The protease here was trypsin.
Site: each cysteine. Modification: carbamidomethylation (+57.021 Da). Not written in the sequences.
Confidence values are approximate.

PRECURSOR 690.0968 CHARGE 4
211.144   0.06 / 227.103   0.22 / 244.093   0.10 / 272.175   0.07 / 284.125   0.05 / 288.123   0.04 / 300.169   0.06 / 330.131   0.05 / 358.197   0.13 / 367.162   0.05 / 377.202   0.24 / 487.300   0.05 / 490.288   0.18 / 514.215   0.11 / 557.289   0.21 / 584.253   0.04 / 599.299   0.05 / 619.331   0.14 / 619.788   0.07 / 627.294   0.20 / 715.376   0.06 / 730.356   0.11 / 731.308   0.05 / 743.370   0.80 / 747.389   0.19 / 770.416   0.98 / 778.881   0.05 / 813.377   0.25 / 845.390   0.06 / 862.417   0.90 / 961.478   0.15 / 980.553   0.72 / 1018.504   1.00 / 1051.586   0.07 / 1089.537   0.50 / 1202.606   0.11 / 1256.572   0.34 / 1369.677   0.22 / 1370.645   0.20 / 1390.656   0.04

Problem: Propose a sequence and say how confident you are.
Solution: KVAEEWPEGTEIWLAGVDQELTEK (secure, 99%)

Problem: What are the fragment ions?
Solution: 377.202 y3 +TEK | 490.288 y4 +L | 619.331 y5 +E | 747.389 y6 +Q | 862.417 y7 +D | 961.478 y8 +V | 1018.504 y9 +G | 1089.537 y10 +A | 1202.606 y11 +L | 557.289 b5 | 743.370 b6 +W | 1256.572 b11 | 1369.677 b12 +I | 730.356 y6-17 | 845.390 y7-17 | 211.144 b2-17 | 619.788 b11-18^2 | 715.376 a6 | 227.103 internal-PE | 244.093 internal-DQ | 272.175 internal-IW-28 | 284.125 internal-PEG | 300.169 internal-IW | 330.131 internal-AEE | 514.215 internal-PEGTE | 627.294 internal-PEGTEI